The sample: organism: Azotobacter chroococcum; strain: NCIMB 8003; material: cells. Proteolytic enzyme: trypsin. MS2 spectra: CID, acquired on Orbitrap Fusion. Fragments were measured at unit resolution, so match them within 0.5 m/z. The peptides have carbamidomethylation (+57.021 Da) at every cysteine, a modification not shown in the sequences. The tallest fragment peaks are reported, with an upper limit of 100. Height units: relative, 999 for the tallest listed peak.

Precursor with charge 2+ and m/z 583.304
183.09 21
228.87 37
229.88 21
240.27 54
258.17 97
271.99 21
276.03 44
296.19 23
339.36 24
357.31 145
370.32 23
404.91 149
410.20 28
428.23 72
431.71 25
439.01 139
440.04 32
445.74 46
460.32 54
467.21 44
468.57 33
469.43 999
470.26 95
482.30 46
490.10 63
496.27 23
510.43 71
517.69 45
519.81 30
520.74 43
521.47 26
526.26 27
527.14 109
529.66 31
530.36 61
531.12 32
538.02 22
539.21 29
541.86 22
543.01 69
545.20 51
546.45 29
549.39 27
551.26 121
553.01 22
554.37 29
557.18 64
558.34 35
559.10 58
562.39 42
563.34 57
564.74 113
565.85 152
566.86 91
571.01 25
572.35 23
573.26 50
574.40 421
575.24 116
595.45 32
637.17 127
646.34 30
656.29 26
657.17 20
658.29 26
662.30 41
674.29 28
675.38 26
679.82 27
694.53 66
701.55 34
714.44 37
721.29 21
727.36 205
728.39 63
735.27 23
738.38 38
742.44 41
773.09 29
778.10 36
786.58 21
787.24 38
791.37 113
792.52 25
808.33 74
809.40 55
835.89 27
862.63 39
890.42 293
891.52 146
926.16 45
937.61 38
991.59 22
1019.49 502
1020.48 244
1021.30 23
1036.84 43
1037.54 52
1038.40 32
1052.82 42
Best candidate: LDEARAAYEK
Estimated confidence: 99%
Calculated monoisotopic mass: 1164.5775 Da; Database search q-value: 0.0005; Observed mass: 1164.593 Da; Order not shown by the fragments: A4-A6
Matched peaks:
- 258.17: y(2)-H2O
- 276.03: y(2)
- 404.91: y(7)^2
- 439.01: y(3)
- 440.04: y(3) 13C
- 469.43: y(8)^2
- 527.14: y(9)^2
- 563.34: y(5)-H2O
- 574.40: precursor-H2O^2
- 656.29: b(6)
- 727.36: b(7)
- 728.39: b(7) 13C
- 791.37: y(7)-NH3
- 792.52: y(7)-NH3 13C
- 808.33: y(7)
- 890.42: b(8)
- 891.52: b(8) 13C
- 1019.49: b(9)
- 1020.48: b(9) 13C